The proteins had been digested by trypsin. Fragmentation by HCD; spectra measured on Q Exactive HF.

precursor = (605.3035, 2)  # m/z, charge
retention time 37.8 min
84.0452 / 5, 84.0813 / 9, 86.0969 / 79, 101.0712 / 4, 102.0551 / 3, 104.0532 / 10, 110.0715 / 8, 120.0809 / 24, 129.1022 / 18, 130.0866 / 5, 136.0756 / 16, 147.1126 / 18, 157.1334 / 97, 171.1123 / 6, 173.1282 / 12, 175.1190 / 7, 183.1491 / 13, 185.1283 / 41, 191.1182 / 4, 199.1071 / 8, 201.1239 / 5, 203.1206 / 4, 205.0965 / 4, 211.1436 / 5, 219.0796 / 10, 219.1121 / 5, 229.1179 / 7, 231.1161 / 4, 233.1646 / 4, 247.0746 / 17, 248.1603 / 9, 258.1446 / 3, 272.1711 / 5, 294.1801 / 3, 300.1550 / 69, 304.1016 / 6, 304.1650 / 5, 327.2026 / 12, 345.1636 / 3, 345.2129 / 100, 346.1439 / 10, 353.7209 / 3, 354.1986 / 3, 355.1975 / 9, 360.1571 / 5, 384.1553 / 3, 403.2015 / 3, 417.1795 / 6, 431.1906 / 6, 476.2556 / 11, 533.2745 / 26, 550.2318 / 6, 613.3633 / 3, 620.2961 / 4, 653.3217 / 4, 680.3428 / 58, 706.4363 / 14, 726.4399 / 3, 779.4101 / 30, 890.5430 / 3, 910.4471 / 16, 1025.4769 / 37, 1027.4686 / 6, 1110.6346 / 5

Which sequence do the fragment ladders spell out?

Given a precursor m/z of 605.3035 and a charge of 2+, the neutral mass equals 1208.592 Da.

y series from the C-terminal end, starting value H2O + H+ (19.018):
y1 147.1126: +128.0948 = K
y2 248.1603: +101.0477 = T
y3 345.2129: +97.0526 = P
y4 476.2556: +131.0427 = M
y5 533.2745: +57.0189 = G
y6 680.3428: +147.0683 = F
y7 779.4101: +99.0673 = V
y8 910.4471: +131.0370 = M
y9 1025.4769: +115.0298 = D
From the last y ion to the intact peptide (MH+): 184.12 = a gap consistent with A + L/I

b ladder as read from the N-terminus, with a proton (1.007) as the base:
b2 185.1283: +184.1210 = a gap consistent with A + L/I
b3 300.1550: +115.0267 = D
b4 431.1906: +131.0356 = M

Result: <184.1210>DMVFGMPTK, incomplete where a mass is shown.

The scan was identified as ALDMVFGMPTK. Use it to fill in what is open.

184.1210 = AL (calculated 184.121)
Whole peptide: calculated 1208.593 Da, measured 1208.592.

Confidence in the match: secure
Labelled peaks:
| m/z | ion |
|---|---|
| 345.2129 | y3 |
| 157.1334 | a2 |
| 86.0969 | L/I immonium |
| 300.1550 | b3 |
| 680.3428 | y6 |
| 185.1283 | b2 |
| 1025.4769 | y9 |
| 779.4101 | y7 |
| 533.2745 | y5 |
| 120.0809 | F immonium |
| 129.1022 | y1-H2O |
| 147.1126 | y1 |
| 247.0746 | DM internal |
| 910.4471 | y8 |
| 327.2026 | y3-H2O |
| 476.2556 | y4 |
| 219.0796 | DM-CO internal |
| 346.1439 | DMV internal |
| 104.0532 | M immonium |
| 84.0813 | K-NH3 immonium |
| 248.1603 | y2 |
| 199.1071 | PT internal |
| 229.1179 | LD internal |
| 431.1906 | b4 |
| 171.1123 | PT-CO internal |
| 201.1239 | LD-CO internal |
| 360.1571 | LDM internal |
| 130.0866 | y1-NH3 |
| 304.1650 | VFG internal |
| 203.1206 | MV-CO internal |
| 231.1161 | MV internal |
| 205.0965 | FG internal |
| 403.2015 | a4 |